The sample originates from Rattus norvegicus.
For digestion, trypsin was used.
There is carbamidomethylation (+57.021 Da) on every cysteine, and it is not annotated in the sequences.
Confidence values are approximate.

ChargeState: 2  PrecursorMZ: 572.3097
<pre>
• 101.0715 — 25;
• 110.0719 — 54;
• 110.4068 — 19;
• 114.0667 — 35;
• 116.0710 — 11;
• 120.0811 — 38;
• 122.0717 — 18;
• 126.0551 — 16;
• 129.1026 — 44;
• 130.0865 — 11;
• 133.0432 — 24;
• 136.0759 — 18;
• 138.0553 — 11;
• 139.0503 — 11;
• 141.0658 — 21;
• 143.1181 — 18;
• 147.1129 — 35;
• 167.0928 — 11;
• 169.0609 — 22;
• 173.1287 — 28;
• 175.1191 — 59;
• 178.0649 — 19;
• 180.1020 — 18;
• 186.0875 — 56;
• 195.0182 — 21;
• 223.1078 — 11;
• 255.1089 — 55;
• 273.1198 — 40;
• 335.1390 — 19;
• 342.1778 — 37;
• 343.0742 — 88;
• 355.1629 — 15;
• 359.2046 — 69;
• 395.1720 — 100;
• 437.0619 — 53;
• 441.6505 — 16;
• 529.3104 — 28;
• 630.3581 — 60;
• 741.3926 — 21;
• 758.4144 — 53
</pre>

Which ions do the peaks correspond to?
y1+ at 175.12, y3+ at 359.20, y5+ at 529.31, y6+ at 630.36, y7+ at 758.41, b2+ at 186.09, b3+ at 273.12, y3-NH3+ at 342.18, y7-NH3+ at 741.39, b2-NH3+ at 169.06, b3-H2O+ at 255.11, Imm-Q at 101.07

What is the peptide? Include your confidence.
ANSLQTGIPSR, probability 0.99